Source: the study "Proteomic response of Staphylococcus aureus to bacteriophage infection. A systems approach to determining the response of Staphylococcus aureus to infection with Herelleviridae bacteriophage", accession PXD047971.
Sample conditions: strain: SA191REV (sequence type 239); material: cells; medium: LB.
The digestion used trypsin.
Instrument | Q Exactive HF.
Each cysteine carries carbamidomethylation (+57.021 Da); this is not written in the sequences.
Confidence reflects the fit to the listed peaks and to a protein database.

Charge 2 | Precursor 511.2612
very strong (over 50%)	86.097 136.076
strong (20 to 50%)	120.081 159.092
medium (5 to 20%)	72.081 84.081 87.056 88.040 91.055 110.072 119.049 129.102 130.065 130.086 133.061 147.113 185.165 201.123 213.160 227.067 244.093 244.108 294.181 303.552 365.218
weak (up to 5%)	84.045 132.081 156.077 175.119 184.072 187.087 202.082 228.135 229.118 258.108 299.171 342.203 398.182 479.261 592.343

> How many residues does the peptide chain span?
The peptide is 8 residues long.

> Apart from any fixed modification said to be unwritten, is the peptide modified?
Negative.

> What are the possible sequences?
DQWLNAFK
Estimated probability: 0.99

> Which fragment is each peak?
84.045 → imm. Q-NH3
84.081 → imm. K-NH3
86.097 → imm. L/I
87.056 → imm. N
88.040 → a1
120.081 → imm. F
129.102 → y1-H2O
130.086 → y1-NH3
147.113 → y1
159.092 → imm. W
227.067 → b2-NH3
244.093 → b2
294.181 → y2
299.171 → internal LNA
365.218 → y3
479.261 → y4
592.343 → y5

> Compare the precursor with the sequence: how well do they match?
Compared with the calculated m/z (511.2587), the error amounts to +4.9 ppm.

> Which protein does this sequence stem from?
Gamma-aminobutyrate permease (QU38_13030, A0AA40JL94), residues 437 to 444 (shared; other genes: 9).

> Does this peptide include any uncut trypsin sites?
Count: 0.